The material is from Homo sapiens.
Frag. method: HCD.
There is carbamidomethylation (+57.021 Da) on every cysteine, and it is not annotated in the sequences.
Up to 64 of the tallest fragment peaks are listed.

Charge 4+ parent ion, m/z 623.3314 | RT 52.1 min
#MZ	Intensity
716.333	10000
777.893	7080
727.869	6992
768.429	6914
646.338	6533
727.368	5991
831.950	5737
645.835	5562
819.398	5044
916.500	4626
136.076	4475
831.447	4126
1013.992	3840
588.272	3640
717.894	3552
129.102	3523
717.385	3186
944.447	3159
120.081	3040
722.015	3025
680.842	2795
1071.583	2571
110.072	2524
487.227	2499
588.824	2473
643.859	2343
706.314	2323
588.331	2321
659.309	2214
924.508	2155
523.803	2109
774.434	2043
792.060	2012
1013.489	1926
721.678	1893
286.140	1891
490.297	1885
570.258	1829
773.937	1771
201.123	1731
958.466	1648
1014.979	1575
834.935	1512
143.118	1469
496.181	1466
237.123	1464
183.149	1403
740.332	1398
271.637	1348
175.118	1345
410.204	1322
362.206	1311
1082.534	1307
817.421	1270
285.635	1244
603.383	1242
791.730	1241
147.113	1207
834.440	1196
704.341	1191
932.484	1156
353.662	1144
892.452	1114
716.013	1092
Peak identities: y1+ 147.113 | y3+ 362.206 | y4+ 490.297 | y5+ 603.383 | y8+ 924.508 | y9+ 1071.583 | y11++ 643.859 | y12++ 717.385 | y13++ 773.937 | y14++ 831.447 | y16++ 916.500 | b4+ 487.227 | b5+ 588.272 | b6+ 659.309 | b7+ 716.333 | b9+ 944.447 | y1-H2O+ 129.102 | b5-H2O+ 570.258 | b5-H2O++ 285.635 | internal GID 286.140 | imm. F 120.081 | imm. Y 136.076 | y13++ isotope 774.434 | y14++ isotope 831.950
Possible sequences:
  RESNTAGIDIFSKFSAYIKNTK (almost certain)
PTMs: none | Formula: C111H176N30O35 | Theoretical neutral mass: 2489.2914 Da | Intensity explained: 41% | Bonds covered: 14 of 21 | Protein: Chloride intracellular channel protein 5 (CLIC5, Q9NZA1) | Residues: 268-289 | Organism: Homo sapiens | Precursor neutral mass: 2489.296 Da | Order not fixed by the main ion series: R1-N4, S12-K13, S15-Y17, N20-T21